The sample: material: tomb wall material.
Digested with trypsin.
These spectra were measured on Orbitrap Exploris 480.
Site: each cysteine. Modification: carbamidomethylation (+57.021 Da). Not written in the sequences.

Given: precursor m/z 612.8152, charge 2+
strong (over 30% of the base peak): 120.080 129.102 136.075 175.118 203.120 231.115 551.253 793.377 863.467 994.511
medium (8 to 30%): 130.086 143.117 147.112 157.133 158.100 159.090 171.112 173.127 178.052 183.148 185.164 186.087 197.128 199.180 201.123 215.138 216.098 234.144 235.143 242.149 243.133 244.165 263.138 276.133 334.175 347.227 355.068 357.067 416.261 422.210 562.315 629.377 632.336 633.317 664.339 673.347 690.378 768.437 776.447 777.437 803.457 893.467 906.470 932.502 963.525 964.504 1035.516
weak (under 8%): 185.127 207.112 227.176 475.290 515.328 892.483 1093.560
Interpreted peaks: b5 = 551.253, y1-H2O = 129.102, b6 = 664.339, y1 = 147.112, b7 = 777.437, b8 = 906.470, y1-NH3 = 130.086, b5^2 = 276.133
Call: QVGEHLLEDGK
Chance of being right: 0.50
Not ruled out: ITPNYCQLSK at M+1, 0.15; AIRDHIAEDGK, 0.10
More than one sequence is compatible with the scan.
Precursor neutral mass: 1223.616 Da